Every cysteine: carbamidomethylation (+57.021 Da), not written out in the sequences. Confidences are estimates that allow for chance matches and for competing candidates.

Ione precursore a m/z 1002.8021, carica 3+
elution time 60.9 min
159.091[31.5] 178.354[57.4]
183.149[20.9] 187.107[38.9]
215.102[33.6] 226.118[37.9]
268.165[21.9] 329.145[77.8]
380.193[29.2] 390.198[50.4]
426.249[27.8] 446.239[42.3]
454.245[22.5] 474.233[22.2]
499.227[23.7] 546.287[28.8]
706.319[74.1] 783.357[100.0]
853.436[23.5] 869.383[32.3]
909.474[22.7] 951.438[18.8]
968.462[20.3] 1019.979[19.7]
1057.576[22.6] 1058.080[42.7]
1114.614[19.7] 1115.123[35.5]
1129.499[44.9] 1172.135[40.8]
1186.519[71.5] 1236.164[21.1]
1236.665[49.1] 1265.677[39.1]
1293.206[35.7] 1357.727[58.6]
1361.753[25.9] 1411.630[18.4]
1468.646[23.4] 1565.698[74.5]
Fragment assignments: 159.09 is immonium W, 187.11 is a2, 215.10 is b2, 226.12 is PQ internal, 268.17 is PIG internal, 329.15 is b3, 380.19 is PGPQ internal, 390.20 is y4, 454.25 is WPIG internal, 474.23 is PVGGY internal, 546.29 is y6, 706.32 is y7, 783.36 is y15^2, 869.38 is y8, 951.44 is b8-17, 968.46 is b8, 1019.98 is y20^2, 1129.50 is y10, 1186.52 is y11, 1411.63 is y13, 1468.65 is y14, 1565.70 is y15
Assignment: DVNWPIGWPVGGYPGPQGPYYCGVGADK (90%)
Monoisotopic mass: 3005.3807 Da | Cleavages seen: 12 of 27 | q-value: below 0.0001 | From protein: Glutamine synthetase cytosolic isozyme 1-3 (GLN1-3, Q9LVI8) | Location: 138-165 | Order taken from the database: D1-V2, W4-W8, P9-Y13, P16-Q17, P19-Y20, G23-V24, G25-K28

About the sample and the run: The origin of the sample is Arabidopsis thaliana. Experimental condition: material: whole seedlings; time: 11 days old. Cleavage enzyme: trypsin. Instrument = Orbitrap Fusion Lumos; fragmentation = HCD.